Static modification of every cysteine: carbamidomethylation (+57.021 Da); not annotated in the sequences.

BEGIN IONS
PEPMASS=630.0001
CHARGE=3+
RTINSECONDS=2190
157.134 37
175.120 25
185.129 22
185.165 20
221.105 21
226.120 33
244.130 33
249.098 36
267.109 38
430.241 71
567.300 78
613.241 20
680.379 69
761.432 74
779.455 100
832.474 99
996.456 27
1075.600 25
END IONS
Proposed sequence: EHAM(+15.99)GAIVNGIVLHGPTR - 90%
Modifications: oxidation on M4
Molecular formula: C81H134N26O24S
Calculated mass: 1886.9785 Da
Mass error: -0.0 ppm
Intensity explained: 63%
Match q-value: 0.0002
Measured neutral mass: 1886.978 Da
Stretches of unproven order: E1-H2, A3-A6, I7-G10, G15-T17
Labelled peaks: int(AI-CO) 157.13, y1 175.12, int(AI) 185.13, b2-H2O 249.10, b2 267.11, y4 430.24, y5 567.30, b6 613.24, y6 680.38, y7 779.46, b10 996.46

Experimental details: Sample from Microbacterium sp. Experimental condition: strain: HG3. The peptides come from proteins digested with trypsin. Acquisition was done on Q Exactive HF.